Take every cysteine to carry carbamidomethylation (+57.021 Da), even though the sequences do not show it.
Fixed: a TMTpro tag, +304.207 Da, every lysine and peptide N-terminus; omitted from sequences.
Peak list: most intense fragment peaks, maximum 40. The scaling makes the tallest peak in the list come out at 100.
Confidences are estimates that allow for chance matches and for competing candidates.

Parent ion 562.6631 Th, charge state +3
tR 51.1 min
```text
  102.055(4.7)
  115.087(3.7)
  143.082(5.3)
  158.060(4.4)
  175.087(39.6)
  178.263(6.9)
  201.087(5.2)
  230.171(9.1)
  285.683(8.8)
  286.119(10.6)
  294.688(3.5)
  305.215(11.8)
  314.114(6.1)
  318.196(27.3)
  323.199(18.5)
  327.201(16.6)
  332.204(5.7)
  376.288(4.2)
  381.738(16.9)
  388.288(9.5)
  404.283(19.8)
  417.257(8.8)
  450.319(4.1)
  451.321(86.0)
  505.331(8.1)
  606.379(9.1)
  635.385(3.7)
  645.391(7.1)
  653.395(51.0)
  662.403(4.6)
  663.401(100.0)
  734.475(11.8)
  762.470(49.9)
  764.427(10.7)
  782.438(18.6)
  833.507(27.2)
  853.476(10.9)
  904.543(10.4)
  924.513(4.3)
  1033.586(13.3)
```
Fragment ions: y1 at 451.32; y2 at 653.40; y2 2+ at 327.20; y3 at 782.44; y4 at 853.48; y5 at 924.51; b1 at 404.28; b2 at 505.33; b3 at 606.38; b4 at 663.40; b5 at 762.47; b6 at 833.51; b7 at 904.54; b8 at 1033.59; y2-H2O at 635.39; y3-H2O at 764.43; b4-H2O at 645.39; a1 at 376.29; a5 at 734.48; AA-CO internal at 115.09; AA internal at 143.08; AE internal at 201.09; imm E at 102.06; intact tag at 305.22
Rank 1: VTTGVAAEW(ox)K
Est. probability: 90%
Mods: oxidation on W9 | Formula: C64[13C]14H126N14[15N]4O22 | Calculated mass: 1684.9645 Da | Intensity explained: 73% | Bonds covered: 9 of 9 | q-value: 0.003 | Taxon: Mus musculus | Precursor neutral mass: 1684.967 Da | Order not shown by the fragments: none

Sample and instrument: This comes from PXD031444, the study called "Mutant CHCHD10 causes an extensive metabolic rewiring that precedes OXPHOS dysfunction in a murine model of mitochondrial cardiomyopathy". Organism: Mus musculus. Sample conditions: material: heart. Proteins were cut into peptides with trypsin. Acquired on Orbitrap Fusion Lumos with HCD.